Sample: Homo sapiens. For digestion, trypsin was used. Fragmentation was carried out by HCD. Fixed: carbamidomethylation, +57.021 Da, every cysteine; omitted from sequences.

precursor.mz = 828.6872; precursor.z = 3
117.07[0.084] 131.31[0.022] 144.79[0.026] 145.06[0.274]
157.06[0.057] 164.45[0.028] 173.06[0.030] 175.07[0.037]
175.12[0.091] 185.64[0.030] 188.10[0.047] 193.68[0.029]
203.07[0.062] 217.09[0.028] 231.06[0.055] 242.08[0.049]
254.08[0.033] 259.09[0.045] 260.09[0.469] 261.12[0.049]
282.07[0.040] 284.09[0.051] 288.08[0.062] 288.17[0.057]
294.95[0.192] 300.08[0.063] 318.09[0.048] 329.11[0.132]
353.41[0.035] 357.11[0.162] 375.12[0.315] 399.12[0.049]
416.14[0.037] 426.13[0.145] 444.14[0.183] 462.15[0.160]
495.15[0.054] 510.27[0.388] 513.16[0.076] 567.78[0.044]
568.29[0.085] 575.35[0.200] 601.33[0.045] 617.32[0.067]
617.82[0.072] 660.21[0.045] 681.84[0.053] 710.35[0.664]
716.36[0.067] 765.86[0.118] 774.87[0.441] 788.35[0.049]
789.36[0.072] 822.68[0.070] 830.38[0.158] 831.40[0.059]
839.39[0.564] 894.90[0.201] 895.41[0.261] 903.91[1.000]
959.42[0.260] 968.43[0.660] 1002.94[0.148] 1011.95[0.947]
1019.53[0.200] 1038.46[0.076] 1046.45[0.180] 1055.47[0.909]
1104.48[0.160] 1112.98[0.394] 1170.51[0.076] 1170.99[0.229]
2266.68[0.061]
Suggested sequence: SGDDSSEEEEGEVDSEVEFPRR
Certainty: high, 99%
Modified residues: none | Formula: C99H150N28O47 | Share of listed intensity explained: 85% | Cleavages seen: 15 of 21 | Protein: Mitogen-activated protein kinase kinase kinase 13 (MAP3K13, O43283) | Residues: 811-832 | Organism: Homo sapiens | Residues whose order the peaks leave open: S1-G2, S15-E18, F19-R21
Fragment assignments:
175.12,y1
575.35,y4
288.17,y4++
1019.53,y8
510.27,y8++
567.78,y9++
617.32,y10++
681.84,y11++
710.35,y12++
774.87,y13++
839.39,y14++
903.91,y15++
968.43,y16++
1011.95,y17++
1055.47,y18++
1112.98,y19++
145.06,b2
260.09,b3
375.12,b4
462.15,b5
765.86,y13-H2O++
830.38,y14-H2O++
894.90,y15-H2O++
895.41,y15-NH3++
959.42,y16-H2O++
1002.94,y17-H2O++
1046.45,y18-H2O++
1104.48,y19-NH3++
242.08,b3-H2O
357.11,b4-H2O
444.14,b5-H2O
660.21,b7-H2O
117.07,a2
822.68,precursor-H2O+++
157.06,int SS-H2O
173.06,int GD
175.07,int SS
203.07,int DS
231.06,int DD
259.09,int EE
288.08,int GDD
300.08,int DDS-H2O
318.09,int DDS
617.82,y10++ isotope